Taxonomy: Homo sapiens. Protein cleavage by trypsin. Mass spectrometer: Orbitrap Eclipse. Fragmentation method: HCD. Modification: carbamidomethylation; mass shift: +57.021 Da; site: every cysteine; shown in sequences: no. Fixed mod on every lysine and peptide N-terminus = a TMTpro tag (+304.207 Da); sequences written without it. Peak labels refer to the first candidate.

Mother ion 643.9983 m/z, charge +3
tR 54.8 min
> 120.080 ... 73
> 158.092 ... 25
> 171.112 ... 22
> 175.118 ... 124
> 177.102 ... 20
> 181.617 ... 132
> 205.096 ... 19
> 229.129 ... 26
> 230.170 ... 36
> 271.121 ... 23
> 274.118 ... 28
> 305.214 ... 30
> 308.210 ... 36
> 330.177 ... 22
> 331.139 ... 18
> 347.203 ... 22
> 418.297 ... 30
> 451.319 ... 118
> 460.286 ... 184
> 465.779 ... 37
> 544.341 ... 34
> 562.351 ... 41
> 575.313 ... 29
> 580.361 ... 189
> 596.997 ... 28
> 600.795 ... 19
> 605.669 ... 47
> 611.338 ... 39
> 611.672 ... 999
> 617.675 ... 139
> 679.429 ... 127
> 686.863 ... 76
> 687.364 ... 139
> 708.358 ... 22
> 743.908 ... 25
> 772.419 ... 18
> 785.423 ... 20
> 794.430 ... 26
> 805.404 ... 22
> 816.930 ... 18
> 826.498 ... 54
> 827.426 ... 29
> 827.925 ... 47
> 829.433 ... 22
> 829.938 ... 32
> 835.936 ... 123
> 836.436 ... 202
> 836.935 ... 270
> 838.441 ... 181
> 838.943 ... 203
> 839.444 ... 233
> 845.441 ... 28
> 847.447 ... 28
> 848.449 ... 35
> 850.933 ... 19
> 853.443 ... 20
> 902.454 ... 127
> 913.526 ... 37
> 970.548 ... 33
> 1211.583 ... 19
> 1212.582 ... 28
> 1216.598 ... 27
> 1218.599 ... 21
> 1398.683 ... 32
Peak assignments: 175.118 y1; 347.203 y3; 460.286 y4; 575.313 y5; 805.404 y7; 902.454 y8; 418.297 b1; 158.092 y1-NH3; 229.129 y2-NH3; 330.177 y3-NH3; 544.341 b3-H3PO4; 465.779 b6-H3PO4^2; 686.863 b10-H3PO4^2; 611.338 precursor-H3PO4^3; 305.214 intact tag
Top hit: LGS(+79.97)VMRPTEDITAR (99%)
PTMs: phosphorylation on S3; Molecular formula: C72[13C]7H138N21[15N]2O28PS; Measured neutral mass: 1928.973 Da